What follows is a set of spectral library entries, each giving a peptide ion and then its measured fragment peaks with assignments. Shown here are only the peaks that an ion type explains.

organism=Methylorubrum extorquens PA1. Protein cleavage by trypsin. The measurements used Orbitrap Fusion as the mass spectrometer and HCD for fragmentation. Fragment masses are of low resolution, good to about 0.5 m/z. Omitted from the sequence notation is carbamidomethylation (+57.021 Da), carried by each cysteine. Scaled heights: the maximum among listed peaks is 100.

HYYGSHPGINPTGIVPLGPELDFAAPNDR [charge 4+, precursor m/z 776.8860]
x=120.29 y=16 Imm-F
x=175.14 y=8 y1
x=300.94 y=14 b2
x=501.25 y=40 y4
x=564.57 y=13 b16(3+)
x=572.29 y=31 y5
x=573.39 y=12 y5 13C
x=643.24 y=19 y6
x=691.36 y=36 b13(2+)
x=734.33 y=14 b21(3+)
x=745.24 y=14 b6
x=748.14 y=62 b14(2+)
x=756.74 y=10 y14(2+)
x=790.53 y=17 y7
x=797.63 y=100 b15(2+)
x=862.30 y=12 y25(3+) or y16(2+)
x=905.63 y=26 y8
x=906.79 y=12 y8 13C
x=1044.37 y=12 b20(2+)
P(correct): 0.99